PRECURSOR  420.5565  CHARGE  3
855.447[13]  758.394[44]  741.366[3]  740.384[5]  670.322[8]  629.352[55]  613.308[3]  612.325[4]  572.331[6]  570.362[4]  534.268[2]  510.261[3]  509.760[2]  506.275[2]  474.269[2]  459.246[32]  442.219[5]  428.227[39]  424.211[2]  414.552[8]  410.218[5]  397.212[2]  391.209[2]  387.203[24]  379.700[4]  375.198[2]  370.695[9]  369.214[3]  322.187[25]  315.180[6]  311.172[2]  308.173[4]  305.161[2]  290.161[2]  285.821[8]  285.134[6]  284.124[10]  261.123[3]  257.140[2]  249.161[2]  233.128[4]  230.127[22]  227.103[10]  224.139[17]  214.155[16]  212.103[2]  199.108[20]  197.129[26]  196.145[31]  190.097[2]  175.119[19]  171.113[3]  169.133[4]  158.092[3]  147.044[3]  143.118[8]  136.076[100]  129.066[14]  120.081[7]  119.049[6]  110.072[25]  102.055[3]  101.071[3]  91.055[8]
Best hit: QIYPEGLHFR
Est. probability: 99%
Modifications: none
Chemical formula: C59H86N16O15
Monoisotopic mass: 1258.6459 Da
Precursor mass error: +1.4 ppm
Share of listed intensity explained: 82%
Species: Mytilus edulis
Measured neutral mass: 1258.648 Da
Residues the ladder does not order: Q1-I2
What each peak is: 101.07 -> a1, 102.06 -> E immonium, 110.07 -> H immonium, 120.08 -> F immonium, 136.08 -> Y immonium, 143.12 -> GL-CO internal, 158.09 -> y1-NH3, 171.11 -> GL internal, 175.12 -> y1, 199.11 -> PE-CO internal, 214.16 -> a2, 224.14 -> b2-H2O, 227.10 -> PE internal, 230.13 -> y3++, 233.13 -> YP-CO internal, 257.14 -> HF-CO internal, 261.12 -> YP internal, 284.12 -> PEG internal, 285.13 -> HF internal, 285.82 -> y7+++, 305.16 -> y2-NH3, 308.17 -> GLH internal, 315.18 -> y5++, 322.19 -> y2, 370.70 -> y6-H2O++, 379.70 -> y6++, 387.20 -> b3-H2O, 414.55 -> precursor-H2O+++, 428.23 -> y7++, 442.22 -> y3-NH3, 459.25 -> y3, 509.76 -> y8++, 534.27 -> b9-H2O++, 572.33 -> y4, 612.33 -> y5-NH3, 629.35 -> y5, 670.32 -> b6-H2O, 740.38 -> y6-H2O, 741.37 -> y6-NH3, 758.39 -> y6, 855.45 -> y7

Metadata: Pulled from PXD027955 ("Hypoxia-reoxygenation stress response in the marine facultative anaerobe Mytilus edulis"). This one is from Mytilus edulis. The proteins underwent trypsin digestion. The measurements were made on Q Exactive.